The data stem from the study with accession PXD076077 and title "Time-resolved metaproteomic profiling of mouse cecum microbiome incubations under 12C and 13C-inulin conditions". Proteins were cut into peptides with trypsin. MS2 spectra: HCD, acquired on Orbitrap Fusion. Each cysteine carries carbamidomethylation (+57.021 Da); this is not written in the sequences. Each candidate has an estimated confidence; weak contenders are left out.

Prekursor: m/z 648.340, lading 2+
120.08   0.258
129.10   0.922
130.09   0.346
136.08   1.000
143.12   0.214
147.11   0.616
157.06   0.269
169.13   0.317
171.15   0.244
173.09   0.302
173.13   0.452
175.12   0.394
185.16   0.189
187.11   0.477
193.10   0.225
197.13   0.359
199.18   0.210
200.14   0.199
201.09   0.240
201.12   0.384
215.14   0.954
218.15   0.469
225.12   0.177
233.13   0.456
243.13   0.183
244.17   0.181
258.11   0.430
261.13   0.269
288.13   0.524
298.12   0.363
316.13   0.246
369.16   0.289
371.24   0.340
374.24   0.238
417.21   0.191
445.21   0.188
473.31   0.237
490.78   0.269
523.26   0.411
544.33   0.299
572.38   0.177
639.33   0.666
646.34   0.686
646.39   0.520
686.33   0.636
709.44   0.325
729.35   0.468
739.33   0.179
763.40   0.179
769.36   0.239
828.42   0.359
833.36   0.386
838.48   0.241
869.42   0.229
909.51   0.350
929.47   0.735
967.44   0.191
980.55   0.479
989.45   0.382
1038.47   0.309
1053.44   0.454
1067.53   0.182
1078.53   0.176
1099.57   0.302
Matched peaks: 147.11 = y1+, 218.15 = y2+, 374.24 = y4+, 473.31 = y5+, 572.38 = y6+, 709.44 = y7+, 838.48 = y8+, 909.51 = y9+, 980.55 = y10+, 490.78 = y10++, 316.13 = b2+, 1078.53 = b10+, 129.10 = y1-H2O+, 130.09 = y1-NH3+, 200.14 = y2-H2O+, 201.12 = y2-NH3+, 298.12 = b2-H2O+, 369.16 = b3-H2O+, 288.13 = a2+, 639.33 = p-H2O++
Match: EWAAEHVVGVAK
Match confidence: 0.99
Molecular formula: C59H90N16O17 | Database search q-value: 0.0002 | Order not shown by the fragments: E1-W2, G9-V10
Further peaks fit a co-eluting peptide: EIGYM[Oxidation]YGQYR, 2+, precursor 648.29. Ions: 175.12 = y1+, 243.13 = b2+, 523.26 = y4+, 686.33 = y5+, 833.36 = y6+, 1053.44 = y8+